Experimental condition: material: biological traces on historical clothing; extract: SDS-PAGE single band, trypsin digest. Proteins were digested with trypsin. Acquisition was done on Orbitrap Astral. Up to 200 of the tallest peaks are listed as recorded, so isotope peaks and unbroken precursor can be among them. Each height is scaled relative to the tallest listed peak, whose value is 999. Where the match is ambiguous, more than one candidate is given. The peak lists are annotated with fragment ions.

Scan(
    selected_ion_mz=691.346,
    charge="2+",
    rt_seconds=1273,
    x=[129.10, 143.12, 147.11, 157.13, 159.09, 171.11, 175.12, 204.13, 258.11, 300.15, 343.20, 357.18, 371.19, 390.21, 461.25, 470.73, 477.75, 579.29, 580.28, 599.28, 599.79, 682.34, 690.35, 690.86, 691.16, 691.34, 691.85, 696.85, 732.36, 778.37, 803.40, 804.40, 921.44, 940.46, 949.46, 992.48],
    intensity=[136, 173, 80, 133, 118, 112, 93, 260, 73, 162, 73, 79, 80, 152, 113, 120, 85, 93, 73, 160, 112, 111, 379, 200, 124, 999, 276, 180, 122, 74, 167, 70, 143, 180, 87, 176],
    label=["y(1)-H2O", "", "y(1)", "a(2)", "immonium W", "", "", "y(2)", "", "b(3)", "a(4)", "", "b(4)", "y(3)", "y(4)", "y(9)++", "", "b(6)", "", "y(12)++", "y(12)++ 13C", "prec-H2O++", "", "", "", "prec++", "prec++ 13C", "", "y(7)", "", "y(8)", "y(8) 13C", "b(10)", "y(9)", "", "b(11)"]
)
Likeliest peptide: ALDAAHAAAEAWGK - very high, 99%
PTMs: none; Elemental formula: C61H92N18O19; Bond coverage: 10 of 13